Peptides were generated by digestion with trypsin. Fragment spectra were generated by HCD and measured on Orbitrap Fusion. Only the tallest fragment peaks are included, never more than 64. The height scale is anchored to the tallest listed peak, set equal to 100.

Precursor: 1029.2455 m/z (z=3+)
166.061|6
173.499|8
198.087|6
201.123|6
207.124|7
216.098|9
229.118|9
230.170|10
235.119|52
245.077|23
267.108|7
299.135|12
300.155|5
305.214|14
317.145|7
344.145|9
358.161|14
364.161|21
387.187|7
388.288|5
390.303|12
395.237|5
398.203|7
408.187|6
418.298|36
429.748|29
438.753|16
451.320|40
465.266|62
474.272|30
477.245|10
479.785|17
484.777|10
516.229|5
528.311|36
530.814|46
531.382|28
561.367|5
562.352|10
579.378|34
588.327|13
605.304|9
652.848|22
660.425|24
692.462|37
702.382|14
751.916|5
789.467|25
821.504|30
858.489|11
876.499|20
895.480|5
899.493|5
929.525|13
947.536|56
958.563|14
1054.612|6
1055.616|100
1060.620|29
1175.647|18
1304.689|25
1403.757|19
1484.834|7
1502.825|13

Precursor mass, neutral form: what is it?
The value is 3084.715 Da, the product of (m/z − 1.00728) and 3.

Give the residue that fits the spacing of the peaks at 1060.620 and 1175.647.
A gap of 115.027 fits aspartate (D), residue mass 115.027.

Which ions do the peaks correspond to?
int(TN-H2O) (198.09); int(VT) (201.12); int(PH-CO) (207.12); int(TN) (216.10); int(ID) (229.12); int(PH) (235.12); int(DE) (245.08); int(HE) (267.11); int(TNT-H2O) (299.14); int(AID) (300.16); whole tag (305.21); int(TNT) (317.15); int(DEV) (344.15); int(IDE) (358.16); int(PHE) (364.16); int(SAID) (387.19); a_1 (390.30); b_1 (418.30); y_1 (451.32); int(IPHE) (477.25); y_5²⁺ (479.79); y_6²⁺ (528.31); b_2 (531.38); y_2-H2O (561.37); y_2-NH3 (562.35); y_2 (579.38); int(PHEIQ) (605.30); b_3 (660.43); y_3 (692.46); b_4 (789.47); y_4 (821.50); b_5-H2O (858.49); b_5 (876.50); b_6-H2O (929.53); b_6 (947.54); y_5 (958.56); y_6 (1055.62); b_7 (1060.62); b_8 (1175.65); b_9 (1304.69); b_10 (1403.76); y_10 (1484.83); b_11 (1502.83)

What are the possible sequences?
[TMTpro]-LIEESAIDEVVVTNTIPHEIQK[TMTpro] (confident)

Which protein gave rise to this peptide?
Phosphoribosyl pyrophosphate synthase-associated protein 2 (Prpsap2, O08618), residues 309 to 330.

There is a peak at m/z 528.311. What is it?
What appears at m/z 528.311 is y_6²⁺, namely the last 6 residues (PHEIQK), charge 2+.

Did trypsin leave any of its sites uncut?
There are none.